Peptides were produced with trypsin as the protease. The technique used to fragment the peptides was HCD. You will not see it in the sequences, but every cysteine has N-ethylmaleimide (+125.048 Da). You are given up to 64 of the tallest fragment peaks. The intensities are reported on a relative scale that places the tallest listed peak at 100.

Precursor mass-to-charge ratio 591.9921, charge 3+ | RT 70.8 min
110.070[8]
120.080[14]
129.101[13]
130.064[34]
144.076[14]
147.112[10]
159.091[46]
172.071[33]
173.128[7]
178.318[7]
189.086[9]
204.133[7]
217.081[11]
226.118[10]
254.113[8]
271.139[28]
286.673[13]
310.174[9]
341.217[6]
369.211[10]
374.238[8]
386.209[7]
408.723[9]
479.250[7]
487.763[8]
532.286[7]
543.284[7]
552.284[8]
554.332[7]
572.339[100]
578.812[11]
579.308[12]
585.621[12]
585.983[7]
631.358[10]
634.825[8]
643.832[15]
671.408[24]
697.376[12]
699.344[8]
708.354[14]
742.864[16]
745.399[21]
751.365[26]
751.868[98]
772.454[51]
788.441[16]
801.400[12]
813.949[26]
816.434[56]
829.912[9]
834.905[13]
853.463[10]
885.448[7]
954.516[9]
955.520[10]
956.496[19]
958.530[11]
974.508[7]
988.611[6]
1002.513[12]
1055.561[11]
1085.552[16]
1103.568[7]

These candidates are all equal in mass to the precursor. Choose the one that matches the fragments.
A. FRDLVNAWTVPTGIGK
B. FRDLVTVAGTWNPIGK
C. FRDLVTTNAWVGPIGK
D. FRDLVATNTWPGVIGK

It's A: FRDLVNAWTVPTGIGK.

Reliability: almost certain
Interpreted peaks: 147.11: y1 +K, 204.13: y2 +G, 374.24: y4 +GI, 572.34: y6 +PT, 286.67: y6++, 671.41: y7 +V, 772.45: y8 +T, 958.53: y9 +W, 813.95: y15++, 532.29: b4, 631.36: b5 +V, 745.40: b6 +N, 816.43: b7 +A, 408.72: b7++, 1002.51: b8 +W, 1103.57: b9 +T, 552.28: b9++, 129.10: y1-H2O, 554.33: y6-H2O, 1085.55: b9-H2O, 543.28: b9-H2O++, 788.44: a7, 585.98: precursor-H2O+++, 369.21: int(PTGI), 120.08: immonium F, 159.09: immonium W